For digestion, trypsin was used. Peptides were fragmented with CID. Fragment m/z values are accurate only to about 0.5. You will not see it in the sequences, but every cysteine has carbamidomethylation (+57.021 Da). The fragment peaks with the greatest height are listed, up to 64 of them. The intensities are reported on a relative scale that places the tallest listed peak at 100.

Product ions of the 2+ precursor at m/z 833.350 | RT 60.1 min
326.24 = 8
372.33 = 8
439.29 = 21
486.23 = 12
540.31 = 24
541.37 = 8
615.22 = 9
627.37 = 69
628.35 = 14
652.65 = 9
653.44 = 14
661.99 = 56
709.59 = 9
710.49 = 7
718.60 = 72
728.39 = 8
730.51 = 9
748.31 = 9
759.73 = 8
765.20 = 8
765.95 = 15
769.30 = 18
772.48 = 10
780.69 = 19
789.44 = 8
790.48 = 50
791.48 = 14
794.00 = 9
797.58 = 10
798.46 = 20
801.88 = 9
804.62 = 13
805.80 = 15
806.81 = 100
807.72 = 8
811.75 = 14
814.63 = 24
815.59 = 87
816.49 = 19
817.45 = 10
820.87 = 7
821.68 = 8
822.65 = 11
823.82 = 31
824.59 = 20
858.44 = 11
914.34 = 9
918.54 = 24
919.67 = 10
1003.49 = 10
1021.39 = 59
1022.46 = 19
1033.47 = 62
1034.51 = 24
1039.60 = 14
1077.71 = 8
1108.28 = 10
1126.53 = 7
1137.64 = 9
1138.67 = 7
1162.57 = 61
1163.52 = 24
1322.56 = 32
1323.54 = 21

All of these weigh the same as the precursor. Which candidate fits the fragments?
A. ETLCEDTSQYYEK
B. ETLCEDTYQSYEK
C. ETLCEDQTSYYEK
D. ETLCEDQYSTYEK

Answer: D
How many b and y ions does each candidate match? 11 for A, 10 for B, 10 for C and 14 for D.

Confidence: very high, 99%
Matched peaks: {"y(3)": 439.29, "y(4)": 540.31, "y(5)": 627.37, "y(6)": 790.48, "y(7)": 918.54, "y(8)": 1033.47, "y(9)": 1162.57, "y(10)": 1322.56, "y(10)++": 661.99, "y(11)++": 718.60, "b(6)": 748.31, "b(8)": 1039.60, "b(9)": 1126.53, "b(3)-H2O": 326.24, "b(4)-H2O": 486.23, "b(5)-H2O": 615.22, "b(7)-H2O": 858.44, "b(8)-H2O": 1021.39, "y(4) M+1": 541.37, "y(5) M+1": 628.35, "y(6) M+1": 791.48, "y(7) M+1": 919.67, "y(8) M+1": 1034.51, "y(9) M+1": 1163.52, "y(10) M+1": 1323.54}